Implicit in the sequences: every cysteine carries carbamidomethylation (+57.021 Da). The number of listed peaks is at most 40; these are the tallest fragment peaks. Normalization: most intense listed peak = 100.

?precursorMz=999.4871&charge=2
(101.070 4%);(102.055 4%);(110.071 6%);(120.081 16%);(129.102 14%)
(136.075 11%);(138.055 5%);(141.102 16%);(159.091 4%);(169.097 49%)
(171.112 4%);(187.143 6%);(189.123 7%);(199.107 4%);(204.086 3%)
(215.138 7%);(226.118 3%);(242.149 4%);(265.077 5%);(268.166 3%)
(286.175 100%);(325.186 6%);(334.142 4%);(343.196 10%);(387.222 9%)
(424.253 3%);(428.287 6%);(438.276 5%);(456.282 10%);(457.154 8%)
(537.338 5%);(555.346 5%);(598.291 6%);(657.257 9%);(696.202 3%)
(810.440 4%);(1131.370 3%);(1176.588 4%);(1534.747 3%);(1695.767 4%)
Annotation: [(189.123, "y2 +AV"), (387.222, "y4 +TP"), (215.138, "b2 +TL"), (286.175, "b3 +A"), (343.196, "b4 +G"), (456.282, "b5 +I"), (555.346, "b6 +V"), (1176.588, "b12"), (171.112, "y2-H2O"), (268.166, "b3-H2O"), (325.186, "b4-H2O"), (537.338, "b6-H2O"), (810.440, "b8-H2O"), (187.143, "a2"), (428.287, "a5"), (141.102, "internal PA-CO"), (169.097, "internal PA"), (199.107, "internal TP"), (242.149, "internal LAG"), (120.081, "Imm-F"), (159.091, "Imm-W")]
Proposed peptide: TLAGIVSWGSGFCSTSTPAV, 90%
Modifications: only the fixed ones
Monoisotopic mass: 1996.9564 Da
Precursor error: +1.6 ppm
Bond coverage: 8 of 19
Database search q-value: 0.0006
Source protein: Chymotrypsinogen B (Ctrb1, Q9CR35)
Position in protein: 226-245
Organism: Mus musculus
Residues whose order the peaks leave open: T1-L2, S7-F12, C13-S16, T17-P18, A19-V20

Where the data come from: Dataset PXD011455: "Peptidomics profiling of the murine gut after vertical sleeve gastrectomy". Sample origin: Mus musculus. The peptides under study were measured in the absence of a protease digestion step. These spectra were measured on Q Exactive.